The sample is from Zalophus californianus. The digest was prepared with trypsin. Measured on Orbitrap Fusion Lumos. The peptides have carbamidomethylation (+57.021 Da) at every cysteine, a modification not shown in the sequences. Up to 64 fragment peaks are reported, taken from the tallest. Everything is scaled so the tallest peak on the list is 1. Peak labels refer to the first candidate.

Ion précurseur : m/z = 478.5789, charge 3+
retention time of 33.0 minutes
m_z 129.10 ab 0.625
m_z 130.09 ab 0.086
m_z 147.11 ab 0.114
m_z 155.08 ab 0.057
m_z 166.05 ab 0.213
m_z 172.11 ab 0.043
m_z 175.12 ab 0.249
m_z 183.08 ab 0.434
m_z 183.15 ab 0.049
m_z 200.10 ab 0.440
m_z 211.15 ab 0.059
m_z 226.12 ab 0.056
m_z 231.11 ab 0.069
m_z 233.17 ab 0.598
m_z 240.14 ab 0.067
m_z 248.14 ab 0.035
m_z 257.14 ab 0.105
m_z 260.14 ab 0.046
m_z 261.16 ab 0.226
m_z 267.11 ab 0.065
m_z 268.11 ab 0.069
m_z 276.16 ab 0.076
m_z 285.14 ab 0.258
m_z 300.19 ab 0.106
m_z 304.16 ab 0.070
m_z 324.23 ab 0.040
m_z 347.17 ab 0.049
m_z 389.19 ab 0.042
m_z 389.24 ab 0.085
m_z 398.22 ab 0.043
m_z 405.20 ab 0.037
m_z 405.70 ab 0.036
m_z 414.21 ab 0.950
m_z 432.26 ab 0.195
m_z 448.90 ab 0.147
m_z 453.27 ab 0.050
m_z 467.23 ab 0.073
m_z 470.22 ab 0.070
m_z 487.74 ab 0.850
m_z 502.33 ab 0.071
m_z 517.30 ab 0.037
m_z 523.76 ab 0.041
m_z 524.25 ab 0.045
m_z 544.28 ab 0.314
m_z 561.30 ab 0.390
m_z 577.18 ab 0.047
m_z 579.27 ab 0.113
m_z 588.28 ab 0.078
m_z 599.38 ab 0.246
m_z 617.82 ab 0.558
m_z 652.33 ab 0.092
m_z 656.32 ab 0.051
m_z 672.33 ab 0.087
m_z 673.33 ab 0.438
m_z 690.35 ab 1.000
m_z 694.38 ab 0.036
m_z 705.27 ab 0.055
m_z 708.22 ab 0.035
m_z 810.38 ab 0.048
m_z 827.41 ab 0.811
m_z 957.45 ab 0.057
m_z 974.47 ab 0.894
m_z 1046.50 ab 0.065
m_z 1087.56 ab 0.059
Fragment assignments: 175.12: y1 +R, 304.16: y2 +E, 432.26: y3 +K, 561.30: y4 +E, 690.35: y5 +E, 827.41: y6 +H, 414.21: y6^2, 974.47: y7 +F, 487.74: y7^2, 1087.56: y8 +I, 544.28: y8^2, 617.82: y9^2 +F, 200.10: b2 +AQ, 347.17: b3 +F, 672.33: y5-H2O, 810.38: y6-NH3, 405.20: y6-H2O^2, 405.70: y6-NH3^2, 957.45: y7-NH3, 673.33: y10-NH3^2, 183.08: b2-NH3, 172.11: a2, 233.17: int FI-CO, 257.14: int FH-CO, 261.16: int FI, 267.11: int HE, 285.14: int FH, 398.22: int IFH, 524.25: int HEEK
Matches: {"AQFIFHEEKER": 0.99}
Modifications: none | Molecular formula: C65H96N18O19 | Monoisotopic mass: 1432.7099 Da | Precursor mass error: +3.5 ppm | Share of listed intensity explained: 74% | Protein match: Complement C3 (C3, A0A6J2C6Z1) | Measured neutral mass: 1432.715 Da | Order not fixed by the main ion series: A1-Q2